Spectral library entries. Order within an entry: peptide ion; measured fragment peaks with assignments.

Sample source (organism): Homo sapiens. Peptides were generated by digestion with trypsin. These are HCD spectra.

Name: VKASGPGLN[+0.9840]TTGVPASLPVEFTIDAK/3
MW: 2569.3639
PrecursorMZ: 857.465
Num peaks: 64
129.102 15 y1-H2O
141.102 15 b3-H2O++
147.112 6 y1
169.097 22 PA internal
169.133 16 VP-CO internal
173.128 3
197.128 11 VP internal
218.149 14 y2
228.134 4
228.170 4 b2
238.118 45 PAS-H2O internal
256.128 42 PAS internal
315.165 4 y3-H2O
323.207 10
326.170 20 PVE internal
330.165 4 LN[+0.9840]T internal
333.176 11 y3
341.217 13
351.202 18
360.154 3
369.212 13 b4-NH3
383.192 4 PGLN[+0.9840] internal
412.217 4
445.243 4
446.260 7 y4
473.238 13 PVEF internal
474.215 5
477.233 4 VEFT internal
483.253 4
484.236 3 PGLN[+0.9840]T internal
510.272 15 y9++
533.780 3 b12-H2O++
547.307 12 y5
556.275 12
574.285 10 PVEFT internal
611.349 4
669.358 9
687.370 6 PVEFTI internal
694.375 22 y6
710.418 11 b8
741.378 5
802.396 19
805.406 3 y7-H2O
823.418 22 y7
825.444 11 b9
855.422 4
922.488 7 y8
926.492 4 b10
956.463 4
985.490 3
1001.526 5 y9-H2O
1019.538 100 y9
1066.551 5 b12-H2O
1084.560 23 b12
1132.621 8 y10
1155.631 10 a13
1165.616 11 b13-H2O
1170.604 3
1183.628 48 b13
1219.654 16 y11
1290.686 8 y12
1369.738 3 y13-H2O
1387.741 26 y13
1551.820 3 b17
Certainty: firm, 99%

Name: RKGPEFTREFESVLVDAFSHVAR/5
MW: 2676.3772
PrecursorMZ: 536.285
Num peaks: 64
110.072 13 imm. H
120.081 80 imm. F
136.076 17
143.118 9
149.045 9
159.077 6
159.113 8 SV-CO internal
166.086 10
167.056 11
173.129 8
175.119 10 y1
185.129 7
185.165 25 VL-CO internal
187.107 8 SV internal
213.160 11 VL internal
215.103 11 VD internal
239.095 10
241.645 13 y4++
246.156 12 y2
281.051 18
285.161 15 y5++
286.140 9 VDA internal
299.062 100
328.187 10 LVD internal
345.224 21 y3
358.696 15 y6++
394.214 28 y7++
415.036 32
451.727 56 y8++
459.901 14 b11+++
482.284 25 y4
482.910 9
483.229 8
483.577 6
488.912 22 b12+++
501.262 48 y9++
503.108 27
519.139 6
532.679 7 prec-H2O^5
532.881 12 prec-NH3^5
533.083 6 prec-NH3^5 M+1
533.282 6 prec-NH3^5 M+2
557.804 33 y10++
569.315 49 y5
605.380 7
631.328 6
647.373 7
689.349 22 b11++
716.384 25 y6
718.873 11
723.859 45 b12-H2O++
732.865 66 b12++
768.401 38
773.400 7 b13-H2O++
773.893 9 b13-NH3++
782.399 81 b13++
787.420 15 y7
825.448 6
838.940 34 b14++
902.446 33 y8
945.984 8 b16++
946.489 13 b16++ M+1
982.013 6 y17++
1001.515 6 y9
Certainty: firm, 99%

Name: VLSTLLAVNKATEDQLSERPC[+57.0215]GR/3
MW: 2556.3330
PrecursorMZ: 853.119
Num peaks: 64
133.127 13
173.128 33 LS-CO internal
185.165 61 a2
201.123 27 LS internal
213.160 41 b2
220.159 8
284.160 17 LST-H2O internal
300.191 10 b3
302.170 7 LST internal
314.205 8
323.167 8 y5++
351.244 18
383.229 26 b4-H2O
397.242 7
401.239 11 b4
415.256 12 LSTL internal
478.305 7
486.327 9 a5
489.222 10 y4
496.311 15 b5-H2O
514.322 14 b5
551.774 24 y9++
644.321 8
682.012 9
720.041 11
738.398 7
753.391 12 y20+++
754.037 10
754.384 11
759.851 20 y13++
775.645 9
782.402 43 y21+++
803.664 14
803.915 14
820.096 12 y22+++
820.429 25 y22+++ M+1
823.900 13 y14++
841.113 7
847.108 8 prec-H2O+++
847.447 16 prec-NH3+++
854.798 8
867.781 9
880.921 39 y15++
906.123 7
906.456 14
930.454 52 y16++
957.462 10 y8-NH3
958.448 7
960.475 39
965.973 100 y17++
1004.518 10
1014.006 6 y18-NH3++
1014.489 7
1022.516 85 y18++
1033.528 31
1071.222 11
1071.553 26
1079.059 22 y19++
1079.559 32 y19++ M+1
1102.549 10 y9
1129.582 20 y20++
1164.599 7
1165.080 7
1173.099 60 y21++
Certainty: firm, 99%